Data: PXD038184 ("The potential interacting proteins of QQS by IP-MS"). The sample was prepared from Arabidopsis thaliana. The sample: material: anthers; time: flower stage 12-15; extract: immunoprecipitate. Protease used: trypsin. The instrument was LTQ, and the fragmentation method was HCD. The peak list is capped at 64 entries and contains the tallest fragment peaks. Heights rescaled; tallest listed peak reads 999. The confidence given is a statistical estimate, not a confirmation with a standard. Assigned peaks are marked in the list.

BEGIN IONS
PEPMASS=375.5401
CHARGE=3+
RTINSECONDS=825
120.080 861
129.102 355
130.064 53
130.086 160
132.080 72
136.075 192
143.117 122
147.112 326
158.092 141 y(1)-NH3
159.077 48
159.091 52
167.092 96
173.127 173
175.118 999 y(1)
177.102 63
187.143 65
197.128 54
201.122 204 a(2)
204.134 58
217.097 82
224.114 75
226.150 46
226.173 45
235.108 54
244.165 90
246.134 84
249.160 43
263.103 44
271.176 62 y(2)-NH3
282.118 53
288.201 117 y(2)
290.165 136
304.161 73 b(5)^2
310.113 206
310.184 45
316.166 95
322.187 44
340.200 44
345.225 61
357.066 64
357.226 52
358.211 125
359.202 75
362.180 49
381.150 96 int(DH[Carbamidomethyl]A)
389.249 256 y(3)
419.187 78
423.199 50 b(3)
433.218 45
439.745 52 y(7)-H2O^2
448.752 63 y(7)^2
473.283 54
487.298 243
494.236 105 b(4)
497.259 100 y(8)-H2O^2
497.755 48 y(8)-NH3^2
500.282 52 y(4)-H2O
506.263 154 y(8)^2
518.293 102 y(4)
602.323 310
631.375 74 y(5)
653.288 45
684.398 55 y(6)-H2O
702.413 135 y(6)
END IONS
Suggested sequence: IDH[Carbamidomethyl]ALETIR
Confidence: 80%
Alternatives: ID[Carbamidomethyl]HALETIR, 5%
The site of the modification is ambiguous.